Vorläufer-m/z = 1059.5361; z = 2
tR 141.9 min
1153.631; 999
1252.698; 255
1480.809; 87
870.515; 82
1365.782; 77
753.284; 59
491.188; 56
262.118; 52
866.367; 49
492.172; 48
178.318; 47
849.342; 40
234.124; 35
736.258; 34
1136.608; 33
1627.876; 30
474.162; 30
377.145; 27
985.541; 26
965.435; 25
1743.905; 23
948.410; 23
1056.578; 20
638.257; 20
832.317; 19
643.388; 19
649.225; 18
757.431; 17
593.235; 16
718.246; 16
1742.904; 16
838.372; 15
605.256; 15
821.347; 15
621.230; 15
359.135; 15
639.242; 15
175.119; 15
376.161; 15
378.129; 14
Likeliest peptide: NFNDFDIVPADLNGQAVLR (firm)
Theoretical neutral mass: 2117.0542 Da | Bonds covered: 13 of 18 | Residues whose order the peaks leave open: N1-F2, G14-L18
Peaks accounted for: 175.119: y1 | 643.388: y6 | 757.431: y7 | 870.515: y8 | 985.541: y9 | 1056.578: y10 | 1153.631: y11 | 1252.698: y12 | 1365.782: y13 | 1480.809: y14 | 1627.876: y15 | 1742.904: y16 | 262.118: b2 | 376.161: b3 | 491.188: b4 | 638.257: b5 | 753.284: b6 | 866.367: b7 | 965.435: b8 | 1136.608: y11-NH3 | 359.135: b3-NH3 | 474.162: b4-NH3 | 621.230: b5-NH3 | 736.258: b6-NH3 | 849.342: b7-NH3 | 948.410: b8-NH3 | 234.124: a2 | 838.372: a7 | 377.145: internal FND | 378.129: internal DFD | 492.172: internal NDFD | 1743.905: y16 13C

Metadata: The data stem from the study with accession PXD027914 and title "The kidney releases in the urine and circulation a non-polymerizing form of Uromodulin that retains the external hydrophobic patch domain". Conditions of this sample: organism: Homo sapiens; method: Orbitrap Fusion Lumos, trypsin digest, EThcD. Digestion of the proteins employed trypsin. Fragmentation = HCD.